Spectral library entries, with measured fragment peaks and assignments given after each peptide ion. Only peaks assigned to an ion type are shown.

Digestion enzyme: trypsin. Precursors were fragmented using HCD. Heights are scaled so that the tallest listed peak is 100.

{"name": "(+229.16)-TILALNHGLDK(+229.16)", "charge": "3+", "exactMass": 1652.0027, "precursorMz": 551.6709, "ions": [[110.070, 100.0, "imm. H"], [195.086, 7.4, "internal HG"], [230.169, 44.8, "tag ion"], [303.221, 6.0, "a1"], [331.216, 19.4, "b1"], [376.273, 32.3, "y1"], [399.734, 6.4, "y5 2+"], [416.304, 6.7, "a2"], [426.289, 3.0, "b2-H2O"], [444.299, 30.8, "b2"], [488.293, 3.5, "b7-NH3 2+"], [491.299, 17.9, "y2"], [516.801, 3.5, "b8-NH3 2+"], [529.388, 5.8, "a3"], [557.382, 48.2, "b3"], [600.425, 3.6, "a4"], [604.383, 13.8, "y3"], [628.419, 63.2, "b4"], [661.404, 35.9, "y4"], [741.501, 17.8, "b5"], [798.461, 6.3, "y5"], [827.548, 3.2, "a6"], [855.542, 18.5, "b6"]]}
Confidence: almost certain

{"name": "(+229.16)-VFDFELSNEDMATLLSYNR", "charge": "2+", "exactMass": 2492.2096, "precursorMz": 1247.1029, "ions": [[120.080, 9.6, "imm. F"], [136.075, 6.4, "imm. Y"], [175.118, 22.9, "y1"], [230.168, 100.0, "tag ion"], [272.134, 11.6, "y2-NH3"], [289.160, 4.8, "y2"], [301.242, 43.8, "a1"], [329.236, 46.2, "b1"], [446.149, 4.8, "internal SNED"], [448.309, 5.0, "a2"], [452.222, 5.2, "y3"], [476.304, 14.9, "b2"], [539.253, 11.2, "y4"], [591.329, 83.8, "b3"], [652.336, 8.8, "y5"], [710.402, 7.2, "a4"], [738.396, 18.9, "b4"], [765.419, 6.8, "y6"], [839.443, 13.3, "a5"], [866.467, 5.8, "y7"], [867.437, 45.5, "b5"], [937.502, 6.7, "y8"], [980.521, 19.3, "b6"], [1067.552, 8.4, "b7"], [1068.543, 47.0, "y9"], [1183.569, 8.7, "y10"], [1238.598, 5.9, "prec-NH3 2+"], [1425.661, 10.6, "b10"], [1426.661, 15.7, "y12"], [1513.683, 10.0, "y13"], [1514.685, 12.4, "y13 iso1"], [1626.765, 7.8, "y14"], [1627.766, 12.4, "y14 iso1"], [1902.874, 5.6, "y16"]]}
Confidence: almost certain

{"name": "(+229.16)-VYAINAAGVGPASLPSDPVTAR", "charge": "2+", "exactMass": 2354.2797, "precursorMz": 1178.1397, "ions": [[169.132, 2.3, "internal PV-CO"], [175.118, 9.1, "y1"], [197.127, 1.8, "internal PV"], [230.169, 21.7, "tag ion"], [298.174, 2.6, "internal SLP"], [300.117, 2.3, "internal PSD"], [301.242, 13.2, "a1"], [329.237, 19.7, "b1"], [330.175, 2.7, "y3-NH3"], [464.304, 3.6, "a2"], [492.299, 22.6, "b2"], [526.294, 4.9, "y5-NH3"], [535.341, 5.5, "a3"], [543.321, 100.0, "y5"], [563.335, 30.3, "b3"], [648.423, 3.6, "a4"], [676.418, 13.5, "b4"], [762.464, 2.1, "a5"], [790.460, 17.4, "b5"], [825.406, 1.9, "y8-NH3"], [833.504, 2.5, "a6"], [842.430, 7.2, "y8"], [861.496, 12.0, "b6"], [932.533, 8.7, "b7"], [955.511, 2.0, "y9"], [989.553, 10.9, "b8"], [1060.625, 2.2, "a9"], [1088.622, 5.5, "b9"], [1145.645, 3.4, "b10"], [1210.632, 3.5, "y12"], [1267.654, 6.0, "y13"], [1423.742, 4.1, "y15"], [1494.779, 3.2, "y16"], [1679.860, 3.6, "y18"], [1680.859, 4.4, "y18 iso1"]]}
Confidence: almost certain